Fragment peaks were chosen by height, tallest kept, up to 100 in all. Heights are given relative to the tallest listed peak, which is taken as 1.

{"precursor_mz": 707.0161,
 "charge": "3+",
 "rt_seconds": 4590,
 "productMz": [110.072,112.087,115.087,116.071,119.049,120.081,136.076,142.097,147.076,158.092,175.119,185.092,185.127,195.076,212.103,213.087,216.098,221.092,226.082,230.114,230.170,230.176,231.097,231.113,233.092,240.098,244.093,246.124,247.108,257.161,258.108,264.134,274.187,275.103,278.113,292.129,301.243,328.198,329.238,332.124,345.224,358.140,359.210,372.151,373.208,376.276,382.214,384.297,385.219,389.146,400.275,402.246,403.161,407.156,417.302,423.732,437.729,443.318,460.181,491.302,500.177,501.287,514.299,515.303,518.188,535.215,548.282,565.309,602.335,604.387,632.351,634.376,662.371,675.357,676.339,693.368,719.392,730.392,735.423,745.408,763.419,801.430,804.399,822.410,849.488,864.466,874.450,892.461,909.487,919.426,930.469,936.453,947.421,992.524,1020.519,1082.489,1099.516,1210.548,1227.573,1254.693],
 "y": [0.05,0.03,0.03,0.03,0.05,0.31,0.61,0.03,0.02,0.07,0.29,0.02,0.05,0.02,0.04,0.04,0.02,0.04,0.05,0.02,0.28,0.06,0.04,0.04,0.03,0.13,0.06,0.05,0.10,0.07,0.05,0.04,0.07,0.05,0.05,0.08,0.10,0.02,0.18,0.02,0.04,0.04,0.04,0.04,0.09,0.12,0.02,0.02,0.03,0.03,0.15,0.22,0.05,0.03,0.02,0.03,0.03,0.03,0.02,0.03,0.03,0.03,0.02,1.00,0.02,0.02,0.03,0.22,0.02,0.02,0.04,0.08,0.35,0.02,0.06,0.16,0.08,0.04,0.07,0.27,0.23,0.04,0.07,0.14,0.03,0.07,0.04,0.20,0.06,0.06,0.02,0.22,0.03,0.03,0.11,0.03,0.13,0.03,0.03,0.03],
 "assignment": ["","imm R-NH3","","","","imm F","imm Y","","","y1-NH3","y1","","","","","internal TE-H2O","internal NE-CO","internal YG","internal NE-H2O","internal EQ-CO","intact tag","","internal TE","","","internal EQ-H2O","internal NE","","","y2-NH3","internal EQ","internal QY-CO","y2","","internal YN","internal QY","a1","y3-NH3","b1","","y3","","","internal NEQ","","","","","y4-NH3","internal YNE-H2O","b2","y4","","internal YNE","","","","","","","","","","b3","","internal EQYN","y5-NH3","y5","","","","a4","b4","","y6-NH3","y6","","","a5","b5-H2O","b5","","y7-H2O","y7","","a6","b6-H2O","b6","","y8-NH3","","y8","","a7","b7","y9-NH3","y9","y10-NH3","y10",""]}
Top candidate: [TMT6plex]-VADFTEQYNEQYGAVR
How sure: 99%
Calculated monoisotopic mass: 2118.0221 Da; Precursor error: +2.1 ppm; Intensity explained: 79%; Bonds covered: 15 of 15; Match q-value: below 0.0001; Source protein: RNA-binding protein 4B (RBM4B, Q9BQ04); Taxon: Homo sapiens; Measured neutral mass: 2118.026 Da

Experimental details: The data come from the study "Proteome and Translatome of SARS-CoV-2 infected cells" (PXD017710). Origin (species): Homo sapiens. The digesting enzyme was trypsin. How were the spectra acquired? On Q Exactive HF, using HCD.